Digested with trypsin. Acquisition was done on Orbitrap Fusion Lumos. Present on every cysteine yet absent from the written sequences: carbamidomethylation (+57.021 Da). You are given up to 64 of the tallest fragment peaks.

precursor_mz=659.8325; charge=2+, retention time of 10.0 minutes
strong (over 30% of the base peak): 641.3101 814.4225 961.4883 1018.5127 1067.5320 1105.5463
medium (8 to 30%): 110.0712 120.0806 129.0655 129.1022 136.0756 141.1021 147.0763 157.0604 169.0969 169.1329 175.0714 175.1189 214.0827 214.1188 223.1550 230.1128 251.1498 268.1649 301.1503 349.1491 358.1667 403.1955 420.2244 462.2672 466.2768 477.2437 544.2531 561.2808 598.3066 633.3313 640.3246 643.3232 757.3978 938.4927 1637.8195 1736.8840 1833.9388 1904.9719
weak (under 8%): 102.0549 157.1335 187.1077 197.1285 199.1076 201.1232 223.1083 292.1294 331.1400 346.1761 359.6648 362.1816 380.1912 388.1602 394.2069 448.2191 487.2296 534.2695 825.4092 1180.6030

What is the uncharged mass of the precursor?
Using (m/z − 1.00728) × 2, the mass is 1317.650 Da.

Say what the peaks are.
175.1189 y1+
561.2808 y5+
757.3978 y7+
814.4225 y8+
961.4883 y9+
1018.5127 y10+
1105.5463 y11+
214.1188 b3+
301.1503 b4+
640.3246 y6-H2O+
641.3101 y6-NH3+
487.2296 b6-H2O+
544.2531 b7-H2O+
643.3232 b8-H2O+
141.1021 internal PA-CO
169.0969 internal PA
169.1329 internal VP-CO
187.1077 internal VS
197.1285 internal VP
292.1294 internal SGF
349.1491 internal SGFG
120.0806 F immonium

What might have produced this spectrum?
1. GGVSGFGVPPASMR	0.99

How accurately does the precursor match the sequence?
By calculation the m/z is 659.8323, which means an error of +0.4 ppm.

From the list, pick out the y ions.
y1, y5, y7, y8, y9, y10 and y11.